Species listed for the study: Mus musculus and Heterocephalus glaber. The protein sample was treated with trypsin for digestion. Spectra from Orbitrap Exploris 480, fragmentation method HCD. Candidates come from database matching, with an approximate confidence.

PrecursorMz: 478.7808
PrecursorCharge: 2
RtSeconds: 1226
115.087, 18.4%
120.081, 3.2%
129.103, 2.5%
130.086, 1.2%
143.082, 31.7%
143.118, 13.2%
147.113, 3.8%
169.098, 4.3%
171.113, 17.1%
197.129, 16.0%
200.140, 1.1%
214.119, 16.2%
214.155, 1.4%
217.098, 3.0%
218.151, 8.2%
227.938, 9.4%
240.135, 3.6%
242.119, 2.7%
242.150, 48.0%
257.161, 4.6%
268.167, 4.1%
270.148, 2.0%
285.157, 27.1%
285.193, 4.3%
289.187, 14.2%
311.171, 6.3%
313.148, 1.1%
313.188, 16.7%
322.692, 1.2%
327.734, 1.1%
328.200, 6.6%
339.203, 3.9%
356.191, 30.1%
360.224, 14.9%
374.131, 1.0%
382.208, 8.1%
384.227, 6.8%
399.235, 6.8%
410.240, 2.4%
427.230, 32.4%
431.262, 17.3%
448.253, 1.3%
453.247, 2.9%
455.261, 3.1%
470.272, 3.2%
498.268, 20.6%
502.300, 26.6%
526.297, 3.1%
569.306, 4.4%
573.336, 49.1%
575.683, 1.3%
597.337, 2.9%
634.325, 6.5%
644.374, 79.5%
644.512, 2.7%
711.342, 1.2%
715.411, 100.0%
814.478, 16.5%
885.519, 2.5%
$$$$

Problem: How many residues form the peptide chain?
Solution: 12 residues.

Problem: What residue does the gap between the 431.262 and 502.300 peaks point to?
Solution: A residue mass of 71.037, that of alanine (A), matches the observed gap of 71.038.

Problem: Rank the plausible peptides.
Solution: AAVAAAAAAAAK, 99%

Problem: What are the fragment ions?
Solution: 115.087 a2 | 129.103 y1-H2O | 130.086 y1-NH3 | 143.082 b2 | 143.118 internal-AV-CO | 147.113 y1 | 171.113 internal-AV | 200.140 y2-H2O | 214.119 internal-AAA | 214.155 a3 | 218.151 y2 | 242.150 b3 | 285.157 internal-AAAA | 285.193 a4 | 289.187 y3 | 313.188 b4 | 322.692 y8^2+ | 360.224 y4 | 384.227 b5 | 431.262 y5 | 455.261 b6 | 470.272 parent-NH3^2+ | 502.300 y6 | 526.297 b7 | 573.336 y7 | 597.337 b8 | 644.374 y8 | 715.411 y9 | 814.478 y10 | 885.519 y11

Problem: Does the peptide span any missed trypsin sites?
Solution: No.

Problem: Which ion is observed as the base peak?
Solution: Ion y9 is the peak at m/z 715.411: the last 9 residues (AAAAAAAAK), charge 1+.

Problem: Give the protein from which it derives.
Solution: Large ribosomal subunit protein eL14 (RPL14, A0A0P6JHI9, Heterocephalus glaber), residues 148 to 159.

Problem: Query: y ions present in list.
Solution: y1, y2, y3, y4, y5, y6, y7, y8, y9, y10 and y11.